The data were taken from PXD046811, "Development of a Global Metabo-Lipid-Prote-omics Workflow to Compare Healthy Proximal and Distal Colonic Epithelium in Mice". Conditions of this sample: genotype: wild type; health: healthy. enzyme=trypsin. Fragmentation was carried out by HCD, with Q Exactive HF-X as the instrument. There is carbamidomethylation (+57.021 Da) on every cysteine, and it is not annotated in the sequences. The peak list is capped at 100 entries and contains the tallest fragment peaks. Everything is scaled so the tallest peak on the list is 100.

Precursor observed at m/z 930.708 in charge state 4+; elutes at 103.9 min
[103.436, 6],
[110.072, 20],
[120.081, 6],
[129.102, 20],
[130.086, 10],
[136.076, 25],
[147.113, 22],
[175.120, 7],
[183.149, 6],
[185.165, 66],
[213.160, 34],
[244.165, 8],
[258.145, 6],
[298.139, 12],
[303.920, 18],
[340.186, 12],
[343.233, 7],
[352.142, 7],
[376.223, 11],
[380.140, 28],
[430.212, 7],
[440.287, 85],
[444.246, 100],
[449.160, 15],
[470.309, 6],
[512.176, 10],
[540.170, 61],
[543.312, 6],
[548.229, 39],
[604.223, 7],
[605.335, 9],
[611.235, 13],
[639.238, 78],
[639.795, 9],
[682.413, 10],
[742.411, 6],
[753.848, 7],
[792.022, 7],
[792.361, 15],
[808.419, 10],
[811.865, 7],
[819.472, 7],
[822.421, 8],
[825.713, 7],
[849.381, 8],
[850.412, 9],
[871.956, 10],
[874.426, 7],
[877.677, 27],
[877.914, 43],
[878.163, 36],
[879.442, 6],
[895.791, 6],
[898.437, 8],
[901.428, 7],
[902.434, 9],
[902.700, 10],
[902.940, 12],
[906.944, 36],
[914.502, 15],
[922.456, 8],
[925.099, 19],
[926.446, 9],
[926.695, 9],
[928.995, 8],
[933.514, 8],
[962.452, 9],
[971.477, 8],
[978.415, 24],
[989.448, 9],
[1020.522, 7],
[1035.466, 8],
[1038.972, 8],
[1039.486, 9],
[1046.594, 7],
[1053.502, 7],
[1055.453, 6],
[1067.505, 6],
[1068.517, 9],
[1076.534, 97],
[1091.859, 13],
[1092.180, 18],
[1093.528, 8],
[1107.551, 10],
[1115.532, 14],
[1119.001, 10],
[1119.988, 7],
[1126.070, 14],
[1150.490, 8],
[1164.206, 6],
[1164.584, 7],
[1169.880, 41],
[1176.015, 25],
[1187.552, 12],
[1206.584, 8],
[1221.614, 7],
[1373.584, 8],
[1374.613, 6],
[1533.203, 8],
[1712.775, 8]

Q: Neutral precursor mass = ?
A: Take the m/z, subtract 1.00728, multiply what remains by 4, and you get 3718.803 Da.

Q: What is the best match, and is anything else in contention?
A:
1. LVYADTIKDLLTHCVIQDDLDKDCSNMVPAEK (very strong, 99%)

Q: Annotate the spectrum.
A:
147.113	y(1)
444.246	y(4)
543.312	y(5)
1035.466	y(9)
1150.490	y(10)
639.795	y(11)++
753.848	y(13)++
989.448	y(17)++
1038.972	y(18)++
1119.001	y(19)++
792.022	y(20)+++
825.713	y(21)+++
1053.502	y(27)+++
1091.859	y(28)+++
1115.532	y(29)+++
1169.880	y(30)+++
902.434	y(31)++++
213.160	b(2)
376.223	b(3)
742.411	b(13)++
822.421	b(14)++
871.956	b(15)++
1107.551	b(19)++
1221.614	b(21)++
895.791	b(23)+++
129.102	y(1)-H2O
130.086	y(1)-NH3
258.145	y(2)-H2O
185.165	a(2)
926.446	prec-NH3++++
298.139	internal PAE
343.233	internal TIK
110.072	imm. H
136.076	imm. Y
792.361	y(20)+++ isotope
926.695	prec-NH3++++ isotope